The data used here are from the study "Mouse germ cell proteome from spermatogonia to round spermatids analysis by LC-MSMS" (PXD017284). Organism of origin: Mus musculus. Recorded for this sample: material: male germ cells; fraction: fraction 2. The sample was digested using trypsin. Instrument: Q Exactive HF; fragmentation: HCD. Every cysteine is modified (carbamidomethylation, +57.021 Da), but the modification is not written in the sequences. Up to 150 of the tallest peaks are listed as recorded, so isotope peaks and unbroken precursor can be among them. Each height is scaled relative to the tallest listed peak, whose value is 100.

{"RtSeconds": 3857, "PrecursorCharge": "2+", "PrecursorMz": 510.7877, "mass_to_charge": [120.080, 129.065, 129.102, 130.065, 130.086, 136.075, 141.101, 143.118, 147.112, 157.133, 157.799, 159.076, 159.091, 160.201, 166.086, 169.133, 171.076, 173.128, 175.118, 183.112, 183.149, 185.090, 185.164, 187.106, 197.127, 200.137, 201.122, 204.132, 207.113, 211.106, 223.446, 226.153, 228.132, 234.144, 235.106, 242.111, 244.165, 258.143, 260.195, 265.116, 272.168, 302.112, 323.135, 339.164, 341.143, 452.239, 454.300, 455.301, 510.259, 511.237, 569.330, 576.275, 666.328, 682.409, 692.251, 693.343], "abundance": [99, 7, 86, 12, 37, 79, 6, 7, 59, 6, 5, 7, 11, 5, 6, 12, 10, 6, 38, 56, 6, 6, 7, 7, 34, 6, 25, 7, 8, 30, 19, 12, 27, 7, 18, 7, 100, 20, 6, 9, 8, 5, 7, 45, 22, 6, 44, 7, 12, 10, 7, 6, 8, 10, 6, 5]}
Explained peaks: 147.112 y1 +K | 244.165 y2 +P | 454.300 y4 +PL | 569.330 y5 +D | 682.409 y6 +L | 211.106 b2 +[-17.0265]-QV | 339.164 b3 +Q | 129.102 y1-H2O | 130.086 y1-NH3 | 226.153 y2-H2O | 183.112 a2 | 455.301 y4 M+1
Match: [-17.0265]-QVQLDPLPK (very strong)
Mass error: -4.2 ppm; Explained intensity: 44%; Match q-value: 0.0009; Residues whose order the peaks leave open: Q1-V2, P6-L7